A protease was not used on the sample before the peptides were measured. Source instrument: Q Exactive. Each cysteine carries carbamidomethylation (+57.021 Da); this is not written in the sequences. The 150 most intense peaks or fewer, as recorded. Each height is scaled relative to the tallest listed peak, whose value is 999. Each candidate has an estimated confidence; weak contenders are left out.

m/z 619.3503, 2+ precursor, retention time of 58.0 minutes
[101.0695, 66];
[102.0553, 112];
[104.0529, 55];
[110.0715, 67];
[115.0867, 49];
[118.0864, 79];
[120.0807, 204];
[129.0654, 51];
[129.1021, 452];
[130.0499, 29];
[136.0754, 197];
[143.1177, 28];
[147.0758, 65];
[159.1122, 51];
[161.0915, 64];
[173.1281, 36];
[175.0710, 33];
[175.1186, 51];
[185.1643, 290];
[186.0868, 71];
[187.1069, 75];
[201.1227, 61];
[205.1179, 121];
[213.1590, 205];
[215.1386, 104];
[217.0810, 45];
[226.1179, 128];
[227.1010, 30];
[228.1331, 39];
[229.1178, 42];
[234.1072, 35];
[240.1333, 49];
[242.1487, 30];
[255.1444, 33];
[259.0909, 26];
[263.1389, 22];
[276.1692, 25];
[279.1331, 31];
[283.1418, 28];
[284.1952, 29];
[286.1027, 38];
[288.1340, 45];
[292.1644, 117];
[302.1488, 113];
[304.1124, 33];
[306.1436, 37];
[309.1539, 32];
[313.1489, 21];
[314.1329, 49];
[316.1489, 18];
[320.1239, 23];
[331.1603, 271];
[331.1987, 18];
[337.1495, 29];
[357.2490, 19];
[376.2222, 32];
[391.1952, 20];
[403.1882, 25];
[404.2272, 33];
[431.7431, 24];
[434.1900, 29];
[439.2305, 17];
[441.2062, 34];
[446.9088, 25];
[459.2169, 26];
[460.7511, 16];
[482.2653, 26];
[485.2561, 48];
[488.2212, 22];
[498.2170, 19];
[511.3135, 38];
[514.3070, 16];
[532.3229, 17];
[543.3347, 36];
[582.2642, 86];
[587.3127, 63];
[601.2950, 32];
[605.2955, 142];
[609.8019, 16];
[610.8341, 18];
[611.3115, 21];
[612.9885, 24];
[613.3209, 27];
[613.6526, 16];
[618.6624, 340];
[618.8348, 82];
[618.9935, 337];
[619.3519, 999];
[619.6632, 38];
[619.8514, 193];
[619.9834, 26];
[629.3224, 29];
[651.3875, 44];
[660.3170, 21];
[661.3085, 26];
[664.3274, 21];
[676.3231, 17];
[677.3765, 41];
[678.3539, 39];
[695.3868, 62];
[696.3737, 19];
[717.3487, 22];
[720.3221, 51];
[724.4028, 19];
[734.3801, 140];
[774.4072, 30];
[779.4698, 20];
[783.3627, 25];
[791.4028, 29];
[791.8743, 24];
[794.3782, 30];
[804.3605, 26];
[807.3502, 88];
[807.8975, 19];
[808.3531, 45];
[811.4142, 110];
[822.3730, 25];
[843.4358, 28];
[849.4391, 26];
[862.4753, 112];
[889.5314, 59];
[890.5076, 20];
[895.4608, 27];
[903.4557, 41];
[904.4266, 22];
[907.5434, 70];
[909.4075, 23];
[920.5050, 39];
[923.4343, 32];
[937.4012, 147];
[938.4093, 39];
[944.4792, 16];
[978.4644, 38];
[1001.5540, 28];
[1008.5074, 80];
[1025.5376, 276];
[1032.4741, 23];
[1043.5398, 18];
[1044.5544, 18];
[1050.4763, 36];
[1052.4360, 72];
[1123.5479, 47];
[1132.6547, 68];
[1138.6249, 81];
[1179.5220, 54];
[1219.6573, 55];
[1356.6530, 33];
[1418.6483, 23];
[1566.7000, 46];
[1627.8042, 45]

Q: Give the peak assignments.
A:
ion	m/z
y2+	234.1072
y3+	331.1603
y4+	459.2169
y5+	587.3127
y6+	734.3801
y7+	862.4753
y7++	431.7431
y8+	1025.5376
y9+	1138.6249
b2+	213.1590
b3+	376.2222
b5+	651.3875
b7+	907.5434
b9+	1132.6547
y2-NH3+	217.0810
y3-H2O+	313.1489
y3-NH3+	314.1329
y4-H2O+	441.2062
y6-NH3+	717.3487
y8-NH3+	1008.5074
b7-H2O+	889.5314
b7-NH3+	890.5076
a2+	185.1643
parent-NH3++	610.8341
parent++	619.3519
internal FKQ	404.2272
internal YKF	439.2305
internal KFKQ	532.3229
Q immonium	101.0695
F immonium	120.0807
Y immonium	136.0754
parent++ isotope	619.8514

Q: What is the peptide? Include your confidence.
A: VLYKFKQPQS
Confidence: very high

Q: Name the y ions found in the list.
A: y2, y3, y4, y5, y6, y7, y8 and y9.